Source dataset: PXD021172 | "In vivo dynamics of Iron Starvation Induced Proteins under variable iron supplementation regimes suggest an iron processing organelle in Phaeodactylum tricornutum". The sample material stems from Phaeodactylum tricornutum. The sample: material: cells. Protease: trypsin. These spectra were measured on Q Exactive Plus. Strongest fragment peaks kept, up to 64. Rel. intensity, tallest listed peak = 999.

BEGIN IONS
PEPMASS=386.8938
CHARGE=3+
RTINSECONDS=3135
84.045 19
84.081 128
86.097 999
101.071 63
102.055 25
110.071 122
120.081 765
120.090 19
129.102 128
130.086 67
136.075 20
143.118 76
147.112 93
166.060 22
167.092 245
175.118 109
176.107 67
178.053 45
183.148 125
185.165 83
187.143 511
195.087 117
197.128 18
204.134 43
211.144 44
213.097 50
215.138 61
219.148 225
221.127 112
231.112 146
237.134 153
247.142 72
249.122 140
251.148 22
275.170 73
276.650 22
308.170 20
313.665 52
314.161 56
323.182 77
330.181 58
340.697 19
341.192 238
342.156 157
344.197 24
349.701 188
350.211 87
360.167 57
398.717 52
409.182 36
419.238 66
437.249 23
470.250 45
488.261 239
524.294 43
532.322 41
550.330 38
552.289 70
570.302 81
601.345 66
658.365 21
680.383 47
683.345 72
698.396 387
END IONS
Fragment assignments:
147.112,y1
341.192,y2
488.261,y3
601.345,y4
698.396,y5
349.701,y5++
247.142,b2
129.102,y1-H2O
130.086,y1-NH3
323.182,y2-H2O
470.250,y3-H2O
330.181,b3-H2O
219.148,a2
183.148,int(IP-CO)
187.143,int(TI-CO)
197.128,int(TI-H2O)
211.144,int(IP)
215.138,int(TI)
221.127,int(FT-CO)
231.112,int(FT-H2O)
249.122,int(FT)
314.161,int(FH(cam)-CO)
342.156,int(FH(cam))
552.289,int(PIFH(cam))
84.081,immonium K-NH3
86.097,immonium L/I
110.071,immonium H
120.081,immonium F
Sequence: VFTIPIFH(cam)K, probability 75%
Measured neutral mass: 1157.660 Da